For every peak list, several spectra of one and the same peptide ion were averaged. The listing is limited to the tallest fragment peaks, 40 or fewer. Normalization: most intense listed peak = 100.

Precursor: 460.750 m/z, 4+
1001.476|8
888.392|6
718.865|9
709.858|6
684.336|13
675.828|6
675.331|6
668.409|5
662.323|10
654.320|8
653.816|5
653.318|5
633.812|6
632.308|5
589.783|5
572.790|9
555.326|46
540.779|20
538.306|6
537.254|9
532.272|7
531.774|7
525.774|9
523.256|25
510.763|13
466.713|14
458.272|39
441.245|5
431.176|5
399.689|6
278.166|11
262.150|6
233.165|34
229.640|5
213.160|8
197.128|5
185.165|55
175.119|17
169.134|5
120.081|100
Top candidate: VIFLTADAFGVLPPVSR, carrying a potassium ion in place of a proton (+37.956 Da) at an undetermined site
How sure: 99%
Competing matches: none in contention
Interpreted peaks: {"immonium F": 120.08, "int PV-28": 169.13, "y1": 175.12, "a2": 185.17, "int PV": 197.13, "b2": 213.16, "y4^2": 229.64, "y2": 262.15, "y5^2": 278.17, "y4-17": 441.25, "y4": 458.27, "y5": 555.33, "y11-17^2": 589.78, "y12^2": 633.81, "y6": 668.41, "y13-18^2": 675.33, "y13-17^2": 675.83, "y13^2": 684.34}

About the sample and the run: Derived from Escherichia coli. Tandem mass spectra were obtained by HCD.